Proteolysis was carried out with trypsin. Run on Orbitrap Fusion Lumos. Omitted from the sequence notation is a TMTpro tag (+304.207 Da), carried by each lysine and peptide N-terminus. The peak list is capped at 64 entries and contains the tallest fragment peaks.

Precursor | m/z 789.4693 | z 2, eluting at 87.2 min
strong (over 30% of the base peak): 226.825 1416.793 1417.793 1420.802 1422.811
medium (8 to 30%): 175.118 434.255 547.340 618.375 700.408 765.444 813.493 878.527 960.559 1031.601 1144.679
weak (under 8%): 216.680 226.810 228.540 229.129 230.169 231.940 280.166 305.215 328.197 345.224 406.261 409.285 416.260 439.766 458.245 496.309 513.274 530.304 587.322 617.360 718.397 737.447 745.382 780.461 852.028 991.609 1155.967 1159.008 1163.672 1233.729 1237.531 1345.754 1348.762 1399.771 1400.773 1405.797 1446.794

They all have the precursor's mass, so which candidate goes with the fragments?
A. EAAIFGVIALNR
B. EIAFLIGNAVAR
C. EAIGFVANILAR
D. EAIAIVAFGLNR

EIAFLIGNAVAR, labeled B.

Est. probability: 0.99
Assigned peaks:
175.118 y1
229.129 y2-17
305.215 intact tag
328.197 y3-17
345.224 y3
406.261 a1
416.260 y4
434.255 b1
513.274 y5-17
530.304 y5
547.340 b2
587.322 y6
618.375 b3
700.408 y7
737.447 a4
765.444 b4
780.461 parent-18^2
813.493 y8
878.527 b5
960.559 y9
991.609 b6
1031.601 y10
1144.679 y11